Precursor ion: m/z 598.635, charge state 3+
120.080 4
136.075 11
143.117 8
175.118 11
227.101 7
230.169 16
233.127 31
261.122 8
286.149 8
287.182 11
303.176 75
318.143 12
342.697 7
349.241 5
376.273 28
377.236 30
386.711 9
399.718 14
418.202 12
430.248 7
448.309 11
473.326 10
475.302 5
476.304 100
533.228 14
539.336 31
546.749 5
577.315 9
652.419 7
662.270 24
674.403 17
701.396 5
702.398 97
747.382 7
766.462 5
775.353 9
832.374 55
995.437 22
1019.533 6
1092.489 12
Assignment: [TMT6plex]-FVPEPYGLEDDQR
Match confidence: 99%
Mods: a TMT 6/10/11-plex tag on the N-terminus
Share of listed intensity explained: 79%
Bonds covered: 11 of 12
Source protein: Catenin delta-1 isoform X1 (ctnnd1, A0A8M9Q686)
Observed mass: 1792.883 Da
Order not fixed by the main ion series: P3-E4
Peak identities: 175.118 y1; 303.176 y2; 418.202 y3; 533.228 y4; 662.270 y5; 775.353 y6; 832.374 y7; 995.437 y8; 1092.489 y9; 546.749 y9^2; 377.236 b1; 476.304 b2; 702.398 b4; 1019.533 b7; 286.149 y2-17; 349.241 a1; 448.309 a2; 674.403 a4; 227.101 internal PE; 233.127 internal PY-28; 261.122 internal PY; 318.143 internal PYG; 120.080 imm. F; 136.075 imm. Y; 230.169 intact tag

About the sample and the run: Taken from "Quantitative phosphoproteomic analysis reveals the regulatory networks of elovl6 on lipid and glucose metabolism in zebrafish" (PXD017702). Sample: Danio rerio. Conditions of this sample: material: liver; extract: IMAC phosphopeptide enrichment; tmt mix: wild type and elovl6 knockout livers. The protein sample was treated with trypsin for digestion. Acquisition: HCD on Q Exactive Plus.